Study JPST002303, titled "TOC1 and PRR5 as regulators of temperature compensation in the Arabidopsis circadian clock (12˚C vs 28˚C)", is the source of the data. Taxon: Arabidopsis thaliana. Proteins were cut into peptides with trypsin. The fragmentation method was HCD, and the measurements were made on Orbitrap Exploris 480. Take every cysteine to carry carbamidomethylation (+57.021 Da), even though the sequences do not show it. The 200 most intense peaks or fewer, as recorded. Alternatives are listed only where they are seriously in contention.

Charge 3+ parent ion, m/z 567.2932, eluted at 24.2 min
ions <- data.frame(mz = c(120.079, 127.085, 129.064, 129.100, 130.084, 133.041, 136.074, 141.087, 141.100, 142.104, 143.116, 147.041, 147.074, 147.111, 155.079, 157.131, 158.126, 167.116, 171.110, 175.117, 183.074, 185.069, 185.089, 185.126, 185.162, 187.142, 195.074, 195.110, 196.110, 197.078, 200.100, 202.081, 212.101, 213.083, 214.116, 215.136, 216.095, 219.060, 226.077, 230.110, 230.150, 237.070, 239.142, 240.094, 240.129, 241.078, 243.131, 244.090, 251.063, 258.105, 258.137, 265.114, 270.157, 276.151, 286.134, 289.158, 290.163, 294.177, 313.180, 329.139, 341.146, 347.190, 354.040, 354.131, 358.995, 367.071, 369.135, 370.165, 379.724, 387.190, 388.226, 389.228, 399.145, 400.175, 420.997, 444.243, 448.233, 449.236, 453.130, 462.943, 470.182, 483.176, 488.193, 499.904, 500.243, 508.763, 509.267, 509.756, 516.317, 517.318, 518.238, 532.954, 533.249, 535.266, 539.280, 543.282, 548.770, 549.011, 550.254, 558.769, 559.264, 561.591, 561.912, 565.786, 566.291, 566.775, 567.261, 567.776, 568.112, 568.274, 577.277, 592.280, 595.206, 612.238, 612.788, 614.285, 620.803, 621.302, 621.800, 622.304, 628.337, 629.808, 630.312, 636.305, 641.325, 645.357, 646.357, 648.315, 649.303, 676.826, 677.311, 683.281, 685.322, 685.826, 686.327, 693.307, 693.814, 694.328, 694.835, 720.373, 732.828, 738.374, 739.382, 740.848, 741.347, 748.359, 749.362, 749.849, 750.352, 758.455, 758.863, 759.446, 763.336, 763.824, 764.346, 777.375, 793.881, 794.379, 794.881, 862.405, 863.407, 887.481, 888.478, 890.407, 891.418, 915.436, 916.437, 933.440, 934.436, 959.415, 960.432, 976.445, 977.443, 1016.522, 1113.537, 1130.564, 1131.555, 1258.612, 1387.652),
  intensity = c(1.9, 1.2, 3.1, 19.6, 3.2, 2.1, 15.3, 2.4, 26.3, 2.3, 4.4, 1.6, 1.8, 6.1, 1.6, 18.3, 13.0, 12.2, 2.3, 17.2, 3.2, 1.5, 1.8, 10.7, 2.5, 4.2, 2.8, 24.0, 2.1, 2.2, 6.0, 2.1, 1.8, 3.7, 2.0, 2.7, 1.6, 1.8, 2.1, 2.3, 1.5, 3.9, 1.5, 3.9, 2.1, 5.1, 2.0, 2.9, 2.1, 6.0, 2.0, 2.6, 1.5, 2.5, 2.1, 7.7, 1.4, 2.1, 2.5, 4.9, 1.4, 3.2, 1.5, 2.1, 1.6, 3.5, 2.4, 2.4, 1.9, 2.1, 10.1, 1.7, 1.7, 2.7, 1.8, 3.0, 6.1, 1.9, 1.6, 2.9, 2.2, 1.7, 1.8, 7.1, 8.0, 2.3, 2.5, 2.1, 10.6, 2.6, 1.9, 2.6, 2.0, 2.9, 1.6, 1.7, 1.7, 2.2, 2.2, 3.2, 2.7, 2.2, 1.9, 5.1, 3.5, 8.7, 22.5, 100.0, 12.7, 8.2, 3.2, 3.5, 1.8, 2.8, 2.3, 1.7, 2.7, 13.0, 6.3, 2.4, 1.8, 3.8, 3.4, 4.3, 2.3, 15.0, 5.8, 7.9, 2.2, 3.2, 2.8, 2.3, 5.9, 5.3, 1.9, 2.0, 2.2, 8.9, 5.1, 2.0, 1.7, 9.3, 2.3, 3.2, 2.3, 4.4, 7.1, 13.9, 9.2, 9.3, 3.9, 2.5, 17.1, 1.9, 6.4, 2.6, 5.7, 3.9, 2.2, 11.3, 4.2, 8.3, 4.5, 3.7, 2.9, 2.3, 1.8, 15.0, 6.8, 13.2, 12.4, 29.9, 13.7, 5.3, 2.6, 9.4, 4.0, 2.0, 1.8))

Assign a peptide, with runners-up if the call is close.
* LAQEQNEEIEKVNR - 99%

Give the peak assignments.
- a2, 157.131
- b2-18, 167.116
- y1, 175.117
- b2, 185.126
- y2, 289.158
- y2+i, 290.163
- b3, 313.180
- int AQE, 329.139
- y6(2+), 379.724
- y3, 388.226
- y3+i, 389.228
- y7(2+), 444.243
- y8(2+), 508.763
- y8(2+)+i, 509.267
- y4, 516.317
- y4+i, 517.318
- y10-18(2+), 620.803
- y10-17(2+), 621.302
- y10-17(2+)+i, 621.800
- y10-17(2+)+2i, 622.304
- y5-17, 628.337
- y10(2+), 629.808
- y10(2+)+i, 630.312
- y5, 645.357
- y5+i, 646.357
- y11-18(2+), 685.322
- y11-18(2+)+i, 685.826
- y11-18(2+)+2i, 686.327
- y11(2+), 694.328
- y11(2+)+i, 694.835
- y12-18(2+), 749.362
- y12-17(2+), 749.849
- y12-17(2+)+i, 750.352
- y13(2+), 793.881
- y13(2+)+i, 794.379
- y13(2+)+2i, 794.881
- y7, 887.481
- y7+i, 888.478
- y8, 1016.522
- y9-17, 1113.537
- y9, 1130.564
- y10, 1258.612
- y11, 1387.652

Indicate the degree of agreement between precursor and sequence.
We calculate m/z 567.2918, so the error is +2.4 ppm.

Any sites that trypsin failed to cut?
1, namely after K11.

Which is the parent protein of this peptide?
Pre-mRNA-splicing factor SPF27 homolog (MOS4, Q949S9), residues 172 to 185; it is shared, with other genes numbering 1.